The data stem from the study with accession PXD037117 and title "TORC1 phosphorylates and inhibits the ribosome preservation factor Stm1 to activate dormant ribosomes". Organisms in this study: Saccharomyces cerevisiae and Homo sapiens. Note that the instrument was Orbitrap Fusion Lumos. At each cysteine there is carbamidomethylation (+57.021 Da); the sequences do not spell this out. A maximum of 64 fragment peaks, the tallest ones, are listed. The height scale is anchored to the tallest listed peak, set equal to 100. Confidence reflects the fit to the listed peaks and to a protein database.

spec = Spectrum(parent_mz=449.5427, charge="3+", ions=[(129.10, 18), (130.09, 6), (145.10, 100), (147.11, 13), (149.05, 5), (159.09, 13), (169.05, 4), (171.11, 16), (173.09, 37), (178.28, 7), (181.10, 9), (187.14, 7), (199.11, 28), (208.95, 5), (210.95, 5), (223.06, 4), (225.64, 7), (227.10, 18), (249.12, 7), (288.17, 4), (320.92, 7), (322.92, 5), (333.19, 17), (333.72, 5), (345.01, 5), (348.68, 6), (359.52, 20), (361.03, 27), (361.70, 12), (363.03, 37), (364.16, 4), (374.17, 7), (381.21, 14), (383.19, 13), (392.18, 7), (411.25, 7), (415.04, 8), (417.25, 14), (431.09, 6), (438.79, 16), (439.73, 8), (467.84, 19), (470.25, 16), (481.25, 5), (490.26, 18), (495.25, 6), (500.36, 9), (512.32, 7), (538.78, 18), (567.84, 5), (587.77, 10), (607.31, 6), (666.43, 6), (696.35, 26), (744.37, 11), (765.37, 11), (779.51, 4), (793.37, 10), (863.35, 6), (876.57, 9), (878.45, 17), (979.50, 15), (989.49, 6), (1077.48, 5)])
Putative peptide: TAPTLS[+79.9663]PEHWK
Assignment confidence: 99%
PTMs: phosphorylation on S6
Molecular formula: C58H88N15O20P
Bonds covered: 7 of 10
Assignments: 129.10 y1-H2O, 130.09 y1-NH3, 145.10 a2, 147.11 y1, 159.09 imm(W), 171.11 int PT-CO, 173.09 b2, 181.10 int PT-H2O, 199.11 int PT, 227.10 int PE, 333.19 y2, 348.68 y5 2+, 364.16 int PEH, 383.19 y6-H3PO4 2+, 392.18 y9 3+, 439.73 y7-H3PO4 2+, 470.25 y3, 490.26 y8-H3PO4 2+, 538.78 y9-H3PO4 2+, 587.77 y9 2+, 696.35 y5, 765.37 y6-H3PO4, 863.35 y6, 878.45 y7-H3PO4, 979.50 y8-H3PO4, 1077.48 y8